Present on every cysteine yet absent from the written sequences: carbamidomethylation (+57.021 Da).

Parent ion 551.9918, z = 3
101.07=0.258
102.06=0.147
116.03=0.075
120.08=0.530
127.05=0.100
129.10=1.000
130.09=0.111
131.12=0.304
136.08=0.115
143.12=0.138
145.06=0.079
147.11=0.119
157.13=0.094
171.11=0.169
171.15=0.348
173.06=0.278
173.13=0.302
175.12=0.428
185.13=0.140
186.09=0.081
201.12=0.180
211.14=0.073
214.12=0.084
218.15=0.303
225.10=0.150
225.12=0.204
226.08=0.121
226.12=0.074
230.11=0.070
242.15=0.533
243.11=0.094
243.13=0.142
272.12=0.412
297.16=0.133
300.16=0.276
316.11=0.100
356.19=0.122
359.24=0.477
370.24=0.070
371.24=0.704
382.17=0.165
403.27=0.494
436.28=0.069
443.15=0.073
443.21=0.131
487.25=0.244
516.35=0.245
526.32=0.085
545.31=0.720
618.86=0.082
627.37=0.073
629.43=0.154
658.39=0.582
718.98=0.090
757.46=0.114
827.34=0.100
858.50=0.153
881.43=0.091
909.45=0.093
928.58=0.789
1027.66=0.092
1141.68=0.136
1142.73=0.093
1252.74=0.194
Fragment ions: 147.11 y1 +K | 218.15 y2 +A | 403.27 y4 +GK | 516.35 y5 +L | 629.43 y6 +L | 436.28 y8^2 +LE | 928.58 y9 +G | 1027.66 y10 +V | 1141.68 y11 +N | 173.06 b2 +DG | 272.12 b3 +V | 129.10 y1-H2O | 130.09 y1-NH3 | 201.12 y2-NH3 | 1252.74 y12-NH3 | 145.06 a2 | 300.16 int. GLE | 356.19 int. LQN | 370.24 int. LGKA | 101.07 imm(Q) | 102.06 imm(E)
First choice: DGVLQNVGLELLGKAK
Confidence: secure
Competing matches: none in contention
Mods: none
Error: +4.5 ppm
Cleavages seen: 11 of 15
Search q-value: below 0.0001
Protein match: Electron transfer flavoprotein subunit alpha (etfA, A0A0B7GWC8)
Observed mass: 1652.954 Da
Probably co-isolated: VVGQDEAVTVIADAIR (3+), giving 175.12 y1 | 359.24 y3 | 545.31 y5 | 658.39 y6 | 858.50 y8

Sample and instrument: The sample: material: cell pellet. The proteins were cleaved with trypsin. Source instrument: Q Exactive.